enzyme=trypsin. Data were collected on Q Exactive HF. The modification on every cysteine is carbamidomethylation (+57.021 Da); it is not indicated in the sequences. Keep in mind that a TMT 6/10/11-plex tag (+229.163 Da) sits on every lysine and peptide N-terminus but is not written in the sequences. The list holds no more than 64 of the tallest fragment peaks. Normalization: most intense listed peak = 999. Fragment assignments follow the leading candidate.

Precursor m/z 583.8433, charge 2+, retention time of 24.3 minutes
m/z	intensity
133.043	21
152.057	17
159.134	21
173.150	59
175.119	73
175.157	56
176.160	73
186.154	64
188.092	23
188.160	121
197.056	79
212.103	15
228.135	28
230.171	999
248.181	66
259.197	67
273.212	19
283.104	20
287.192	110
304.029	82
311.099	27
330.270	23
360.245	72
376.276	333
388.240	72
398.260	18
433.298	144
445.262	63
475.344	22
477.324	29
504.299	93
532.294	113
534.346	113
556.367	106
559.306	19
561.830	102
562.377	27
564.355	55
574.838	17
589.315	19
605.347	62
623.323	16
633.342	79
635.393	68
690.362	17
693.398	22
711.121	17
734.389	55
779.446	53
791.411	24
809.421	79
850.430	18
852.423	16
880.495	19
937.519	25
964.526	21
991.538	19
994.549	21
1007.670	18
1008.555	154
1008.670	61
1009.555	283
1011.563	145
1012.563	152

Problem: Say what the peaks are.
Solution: 230.171 intact tag; 259.197 a1; 287.192 b1; 360.245 a2; 376.276 y1; 388.240 b2; 433.298 y2; 445.262 b3; 504.299 a4; 532.294 b4; 534.346 y3; 574.838 prec-H2O++; 605.347 a5; 633.342 b5; 635.393 y4; 734.389 b6; 779.446 y6; 791.411 b7; 880.495 y7

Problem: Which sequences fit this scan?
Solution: GTGSTTGK (99%)

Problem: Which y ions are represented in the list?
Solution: y1, y2, y3, y4, y6 and y7.

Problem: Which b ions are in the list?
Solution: b1, b2, b3, b4, b5, b6 and b7.